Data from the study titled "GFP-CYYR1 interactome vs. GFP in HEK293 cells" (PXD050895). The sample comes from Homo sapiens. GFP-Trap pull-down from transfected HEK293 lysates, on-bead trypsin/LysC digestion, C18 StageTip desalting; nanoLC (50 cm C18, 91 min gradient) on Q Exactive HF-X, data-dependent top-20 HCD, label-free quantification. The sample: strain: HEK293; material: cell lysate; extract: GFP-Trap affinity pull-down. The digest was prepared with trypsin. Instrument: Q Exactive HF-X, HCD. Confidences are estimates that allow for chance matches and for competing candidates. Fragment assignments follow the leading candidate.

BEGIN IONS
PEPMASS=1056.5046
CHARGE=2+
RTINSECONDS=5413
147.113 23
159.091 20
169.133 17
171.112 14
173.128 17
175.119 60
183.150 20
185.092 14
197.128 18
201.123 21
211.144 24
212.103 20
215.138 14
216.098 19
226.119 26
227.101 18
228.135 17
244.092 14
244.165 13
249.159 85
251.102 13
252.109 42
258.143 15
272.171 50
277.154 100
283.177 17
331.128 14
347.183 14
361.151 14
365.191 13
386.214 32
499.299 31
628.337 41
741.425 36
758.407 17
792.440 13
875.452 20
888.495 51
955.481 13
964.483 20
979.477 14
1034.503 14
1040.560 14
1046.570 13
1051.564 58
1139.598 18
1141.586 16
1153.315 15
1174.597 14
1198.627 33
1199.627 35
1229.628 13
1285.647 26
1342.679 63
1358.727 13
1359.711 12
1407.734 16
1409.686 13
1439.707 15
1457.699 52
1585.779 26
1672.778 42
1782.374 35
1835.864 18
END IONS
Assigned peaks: 175.119 -> y1+, 272.171 -> y2+, 386.214 -> y3+, 499.299 -> y4+, 628.337 -> y5+, 741.425 -> y6+, 888.495 -> y7+, 1051.564 -> y8+, 1198.627 -> y9+, 1285.647 -> y10+, 1342.679 -> y11+, 1457.699 -> y12+, 1585.779 -> y13+, 1672.778 -> y14+, 1835.864 -> y15+, 277.154 -> b2+, 1439.707 -> y12-H2O+, 249.159 -> a2+, 212.103 -> NP internal, 216.098 -> SQ internal, 228.135 -> LN internal, 244.092 -> QD internal, 251.102 -> YS internal, 331.128 -> SQD internal, 1199.627 -> y9+ M+1
Possible peptides:
* YLYSQDGSFYFLELNPR [confident]
PTMs: none | Elemental formula: C100H138N22O29 | Calculated mass: 2111.0000 Da | Explained intensity: 58% | Bond coverage: 15 of 16